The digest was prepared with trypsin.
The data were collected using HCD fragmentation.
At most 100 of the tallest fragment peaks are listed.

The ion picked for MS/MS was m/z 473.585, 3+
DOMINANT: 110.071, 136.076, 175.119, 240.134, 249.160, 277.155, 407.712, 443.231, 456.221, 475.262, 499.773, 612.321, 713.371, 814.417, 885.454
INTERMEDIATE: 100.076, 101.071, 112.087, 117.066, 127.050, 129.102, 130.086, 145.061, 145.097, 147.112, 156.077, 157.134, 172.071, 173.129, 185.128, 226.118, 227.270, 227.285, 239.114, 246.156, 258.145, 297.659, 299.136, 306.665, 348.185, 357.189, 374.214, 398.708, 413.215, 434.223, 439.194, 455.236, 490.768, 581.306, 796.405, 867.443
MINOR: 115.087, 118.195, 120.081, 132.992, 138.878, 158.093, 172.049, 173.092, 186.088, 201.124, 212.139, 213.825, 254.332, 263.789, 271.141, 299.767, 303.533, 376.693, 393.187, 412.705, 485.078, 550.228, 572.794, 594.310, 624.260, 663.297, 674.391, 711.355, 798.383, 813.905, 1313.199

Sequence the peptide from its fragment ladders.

Precursor neutral mass is 1417.733 Da (m/z 473.585, charge state 3+).

y ladder, read from the C-terminal end, beginning with water plus a proton (19.018):
y1 175.119: +156.101 = R
y2 246.156: +71.037 = A
y3 374.214: +128.058 = Q
y4 475.262: +101.048 = T
y5 612.321: +137.059 = H
y6 713.371: +101.050 = T
y7 814.417: +101.046 = T
y8 885.454: +71.037 = A
The gap from the last y ion to the whole peptide (MH+) is 533.29, which corresponds to an unresolved gap

b series from the N-terminal end, starting value H+ (1.007):
b2 145.061: +144.054 = possibly G + S (order not shown)
b3 258.145: +113.084 = L/I

Joining the ladders at b 258.145 and y 885.454: 276.15 = possibly L/I + Y (order not shown)

These steps get as far as [gap 144.054]L[gap 276.15]ATTHTQAR, leaving the gaps open. L = Leu or Ile.

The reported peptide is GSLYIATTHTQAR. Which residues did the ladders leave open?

The gap of 144.054 is GS, calculated 144.053.
The gap of 276.15 is YI, calculated 276.147.
Whole peptide: calculated 1417.731 Da, measured 1417.733.

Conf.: very strong, 99%
Fragment annotation:
* 101.07 = imm. Q
* 110.07 = imm. H
* 112.09 = imm. R-NH3
* 117.07 = a2
* 127.05 = b2-H2O
* 136.08 = imm. Y
* 145.06 = b2
* 145.10 = internal AT-CO
* 157.13 = internal IA-CO
* 158.09 = y1-NH3
* 173.09 = internal AT
* 173.13 = internal SL-CO
* 175.12 = y1
* 185.13 = internal IA
* 201.12 = internal SL
* 239.11 = internal TH
* 240.13 = b3-H2O
* 246.16 = y2
* 249.16 = internal LY-CO
* 258.15 = b3
* 277.16 = internal LY
* 297.66 = y5-H2O(2+)
* 306.67 = y5(2+)
* 348.19 = y6-H2O(2+)
* 357.19 = y6(2+)
* 374.21 = y3
* 398.71 = y7-H2O(2+)
* 407.71 = y7(2+)
* 434.22 = y8-H2O(2+)
* 443.23 = y8(2+)
* 475.26 = y4
* 490.77 = y9-H2O(2+)
* 499.77 = y9(2+)
* 572.79 = y10-NH3(2+)
* 581.31 = y10(2+)
* 594.31 = y5-H2O
* 612.32 = y5
* 713.37 = y6
* 796.41 = y7-H2O
* 814.42 = y7
* 867.44 = y8-H2O
* 885.45 = y8